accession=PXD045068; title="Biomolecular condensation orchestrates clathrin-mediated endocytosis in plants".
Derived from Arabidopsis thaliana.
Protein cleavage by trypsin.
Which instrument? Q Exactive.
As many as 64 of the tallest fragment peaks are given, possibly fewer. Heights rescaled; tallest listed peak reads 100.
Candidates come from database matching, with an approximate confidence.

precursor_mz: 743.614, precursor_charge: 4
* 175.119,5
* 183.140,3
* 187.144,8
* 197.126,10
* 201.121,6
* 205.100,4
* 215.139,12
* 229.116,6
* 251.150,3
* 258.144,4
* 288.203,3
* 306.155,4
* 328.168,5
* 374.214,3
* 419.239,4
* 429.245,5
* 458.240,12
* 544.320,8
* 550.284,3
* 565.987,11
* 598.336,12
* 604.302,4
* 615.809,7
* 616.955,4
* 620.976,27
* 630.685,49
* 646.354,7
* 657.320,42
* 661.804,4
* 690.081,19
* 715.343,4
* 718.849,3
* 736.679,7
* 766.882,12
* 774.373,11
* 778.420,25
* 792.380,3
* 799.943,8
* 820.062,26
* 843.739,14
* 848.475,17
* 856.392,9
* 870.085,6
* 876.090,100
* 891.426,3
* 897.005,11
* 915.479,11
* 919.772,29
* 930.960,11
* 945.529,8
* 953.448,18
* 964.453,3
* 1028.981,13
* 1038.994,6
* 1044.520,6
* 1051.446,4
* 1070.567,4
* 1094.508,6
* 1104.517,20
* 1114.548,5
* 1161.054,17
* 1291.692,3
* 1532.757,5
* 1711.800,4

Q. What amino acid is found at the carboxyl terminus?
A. Arginine (R).

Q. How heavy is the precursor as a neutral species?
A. 2970.427 Da, calculated as (m/z − 1.00728) × 4.

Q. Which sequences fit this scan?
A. ITMPAHLMTDGRDPMLFEHFSAVAQR
Reliability: almost certain, 99%
Next best: none

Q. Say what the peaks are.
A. 175.119 [y1+], 187.144 [a2+], 197.126 [b2-H2O+], 215.139 [b2+], 251.150 [internal HL], 258.144 [internal SAV], 306.155 [internal PAH], 328.168 [b3-H2O+], 374.214 [y3+], 419.239 [internal PAHL], 458.240 [y8++], 544.320 [y5+], 620.976 [y16+++], 657.320 [y23++++], 690.081 [y24++++], 715.343 [y25++++], 736.679 [y19+++], 766.882 [y13++], 774.373 [y20+++], 778.420 [y7+], 820.062 [y21+++], 843.739 [y22+++], 876.090 [y23+++], 915.479 [y8+], 919.772 [y24+++], 930.960 [y16++], 953.448 [y25+++], 964.453 [b17++], 1028.981 [b18++], 1038.994 [y18++], 1044.520 [y9+], 1104.517 [y19++], 1161.054 [y20++], 1532.757 [y13+]